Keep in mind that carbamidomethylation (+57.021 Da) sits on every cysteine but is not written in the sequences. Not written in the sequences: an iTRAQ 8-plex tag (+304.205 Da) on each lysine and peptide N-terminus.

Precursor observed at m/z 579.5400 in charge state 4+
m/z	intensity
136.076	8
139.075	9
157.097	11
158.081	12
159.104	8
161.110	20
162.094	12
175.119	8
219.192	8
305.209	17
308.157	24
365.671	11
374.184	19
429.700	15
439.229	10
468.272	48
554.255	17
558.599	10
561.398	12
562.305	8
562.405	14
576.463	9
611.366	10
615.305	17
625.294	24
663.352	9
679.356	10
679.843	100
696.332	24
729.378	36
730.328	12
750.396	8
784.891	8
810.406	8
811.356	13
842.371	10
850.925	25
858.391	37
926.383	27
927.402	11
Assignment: YM[+15.9949]DQVKDDAADTYR 99%
Precursor error: -2.2 ppm | Intensity explained: 63% | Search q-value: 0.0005 | Source protein: Aconitate hydratase B (PHATRDRAFT_26290, B7FUR4) | Neutral mass: 2314.131 Da | Residues whose order the peaks leave open: T12-Y13
Marked peaks:
136.076	8	immonium Y
139.075	9	?
157.097	11	?
158.081	12	?
159.104	8	?
161.110	20	?
162.094	12	?
175.119	8	y1
219.192	8	?
305.209	17	intact tag
308.157	24	?
365.671	11	?
374.184	19	?
429.700	15	?
439.229	10	y3
468.272	48	b1
554.255	17	y4
558.599	10	?
561.398	12	?
562.305	8	?
562.405	14	?
576.463	9	?
611.366	10	?
615.305	17	b2
625.294	24	y5
663.352	9	?
679.356	10	?
679.843	100	y9++
696.332	24	y6
729.378	36	y10++
730.328	12	b3
750.396	8	?
784.891	8	y11-NH3++
810.406	8	b8++
811.356	13	y7
842.371	10	?
850.925	25	y12++
858.391	37	b4
926.383	27	y8
927.402	11	?

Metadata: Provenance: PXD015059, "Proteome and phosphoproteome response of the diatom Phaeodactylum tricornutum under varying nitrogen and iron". The analysed material came from Phaeodactylum tricornutum. The sample: material: cells. Enzyme: trypsin. Mass spectrometer: LTQ Orbitrap Velos.